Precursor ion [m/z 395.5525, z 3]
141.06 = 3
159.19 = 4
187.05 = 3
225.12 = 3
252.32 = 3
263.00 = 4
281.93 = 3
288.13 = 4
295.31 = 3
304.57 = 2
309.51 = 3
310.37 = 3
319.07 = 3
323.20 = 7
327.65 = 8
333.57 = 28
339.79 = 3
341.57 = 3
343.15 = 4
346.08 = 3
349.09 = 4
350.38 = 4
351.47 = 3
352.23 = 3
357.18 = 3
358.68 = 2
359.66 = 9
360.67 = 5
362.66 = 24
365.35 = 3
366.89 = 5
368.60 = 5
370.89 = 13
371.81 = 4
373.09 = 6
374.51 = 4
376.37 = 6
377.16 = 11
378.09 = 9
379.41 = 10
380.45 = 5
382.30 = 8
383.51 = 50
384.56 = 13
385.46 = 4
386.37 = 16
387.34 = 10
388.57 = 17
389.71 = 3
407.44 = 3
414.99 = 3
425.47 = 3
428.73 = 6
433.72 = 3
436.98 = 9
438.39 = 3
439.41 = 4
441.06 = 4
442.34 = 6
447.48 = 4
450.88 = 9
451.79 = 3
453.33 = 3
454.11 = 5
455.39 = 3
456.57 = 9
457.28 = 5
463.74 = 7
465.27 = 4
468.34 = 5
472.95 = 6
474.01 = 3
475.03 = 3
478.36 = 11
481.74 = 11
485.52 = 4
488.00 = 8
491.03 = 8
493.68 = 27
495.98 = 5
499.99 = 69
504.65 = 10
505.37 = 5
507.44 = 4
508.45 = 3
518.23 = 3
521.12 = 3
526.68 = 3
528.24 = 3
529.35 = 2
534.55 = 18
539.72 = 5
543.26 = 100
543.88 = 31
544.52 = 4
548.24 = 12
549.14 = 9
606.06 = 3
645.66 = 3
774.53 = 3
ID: VSSHEAASKIR
Assignment confidence: 0.99
Alternatives: none
PTMs: none | Calculated mass: 1183.6309 Da | Backbone bonds with an ion: 4 of 10 | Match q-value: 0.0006 | Species: Trichococcus patagoniensis | Neutral mass: 1183.636 Da | Residues the ladder does not order: E5-R11
Peak identities: 187.05 b2; 362.66 y10+++; 456.57 y8++; 499.99 y9++; 543.26 y10++; 774.53 y7

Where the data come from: Taxon: Trichococcus patagoniensis. Experimental condition: strain: DSM 18806T; material: cells; treatment: growth at 30 °C; extract: French press lysate, in-gel tryptic digest; fraction: gel slice c. Protease: trypsin. How were the spectra acquired? On LTQ Orbitrap, using CID. The fragment scans are low resolution (about ±0.5 m/z).